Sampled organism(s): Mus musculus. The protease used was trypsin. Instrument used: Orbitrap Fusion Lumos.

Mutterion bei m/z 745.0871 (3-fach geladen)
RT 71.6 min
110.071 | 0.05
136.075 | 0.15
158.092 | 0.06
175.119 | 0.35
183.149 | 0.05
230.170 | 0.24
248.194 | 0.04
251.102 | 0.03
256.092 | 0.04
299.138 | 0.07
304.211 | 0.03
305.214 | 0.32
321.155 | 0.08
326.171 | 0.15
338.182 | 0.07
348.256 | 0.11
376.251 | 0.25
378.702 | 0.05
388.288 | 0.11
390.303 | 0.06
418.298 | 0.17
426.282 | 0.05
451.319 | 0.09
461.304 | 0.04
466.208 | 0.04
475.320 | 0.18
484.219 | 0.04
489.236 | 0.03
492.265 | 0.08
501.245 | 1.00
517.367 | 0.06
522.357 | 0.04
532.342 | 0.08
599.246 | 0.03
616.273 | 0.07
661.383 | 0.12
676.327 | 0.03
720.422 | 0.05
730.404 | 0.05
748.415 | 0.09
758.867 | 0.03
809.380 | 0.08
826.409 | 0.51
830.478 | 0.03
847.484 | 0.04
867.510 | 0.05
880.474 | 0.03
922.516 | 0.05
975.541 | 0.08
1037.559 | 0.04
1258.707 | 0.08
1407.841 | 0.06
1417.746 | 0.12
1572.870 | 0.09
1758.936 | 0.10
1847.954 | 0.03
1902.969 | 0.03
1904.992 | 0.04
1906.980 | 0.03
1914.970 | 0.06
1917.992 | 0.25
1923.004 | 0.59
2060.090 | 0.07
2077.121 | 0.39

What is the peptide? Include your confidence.
(tmtpro)-AVGESVQK(tmtpro)PLDYYR 0.99

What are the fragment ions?
136.075 -> Y immonium | 158.092 -> y1-NH3 | 175.119 -> y1 | 305.214 -> tag ion | 321.155 -> y2-NH3 | 326.171 -> internal PLD | 338.182 -> y2 | 348.256 -> a1 | 376.251 -> b1 | 475.320 -> b2 | 484.219 -> y3-NH3 | 489.236 -> internal PLDY | 501.245 -> y3 | 532.342 -> b3 | 599.246 -> y4-NH3 | 616.273 -> y4 | 661.383 -> b4 | 720.422 -> a5 | 730.404 -> b5-H2O | 748.415 -> b5 | 809.380 -> y6-NH3 | 826.409 -> y6 | 847.484 -> b6 | 975.541 -> b7 | 1258.707 -> y7 | 1407.841 -> b8 | 1572.870 -> y10 | 1758.936 -> y12